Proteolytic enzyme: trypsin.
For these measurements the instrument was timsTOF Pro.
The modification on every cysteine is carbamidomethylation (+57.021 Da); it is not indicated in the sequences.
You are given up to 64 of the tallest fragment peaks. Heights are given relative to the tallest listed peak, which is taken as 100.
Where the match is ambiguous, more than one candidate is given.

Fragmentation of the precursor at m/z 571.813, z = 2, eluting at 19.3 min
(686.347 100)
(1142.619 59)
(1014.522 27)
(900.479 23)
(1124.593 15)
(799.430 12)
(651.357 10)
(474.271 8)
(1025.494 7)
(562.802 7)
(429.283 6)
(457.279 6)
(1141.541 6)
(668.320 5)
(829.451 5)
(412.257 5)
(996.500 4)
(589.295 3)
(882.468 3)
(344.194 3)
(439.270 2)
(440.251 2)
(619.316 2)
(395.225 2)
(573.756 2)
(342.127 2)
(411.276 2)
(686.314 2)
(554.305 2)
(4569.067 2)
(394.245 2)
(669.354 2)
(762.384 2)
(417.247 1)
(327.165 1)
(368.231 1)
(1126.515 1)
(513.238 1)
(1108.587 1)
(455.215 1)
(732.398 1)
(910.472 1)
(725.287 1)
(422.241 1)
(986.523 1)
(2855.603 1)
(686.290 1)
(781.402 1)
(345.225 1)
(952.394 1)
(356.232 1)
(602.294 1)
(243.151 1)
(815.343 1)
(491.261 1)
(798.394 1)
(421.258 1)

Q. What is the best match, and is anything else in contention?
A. KNTIPDEIGR, probability 99%

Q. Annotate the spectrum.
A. 345.225 (y3) | 474.271 (y4) | 589.295 (y5) | 686.347 (y6) | 799.430 (y7) | 900.479 (y8) | 1014.522 (y9) | 344.194 (b3) | 457.279 (b4) | 669.354 (b6) | 798.394 (b7) | 882.468 (y8-18) | 327.165 (b3-17) | 439.270 (b4-18) | 440.251 (b4-17) | 429.283 (a4) | 562.802 (p-18^2+) | 1142.619 (p) | 455.215 (int. IPDE)

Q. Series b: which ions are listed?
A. b3, b4, b6 and b7.

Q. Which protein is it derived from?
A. Spectrin beta chain (EDS130_LOCUS7633, A0A813WL55, Adineta ricciae), residues 1905 to 1914 (shared; other genes: 14).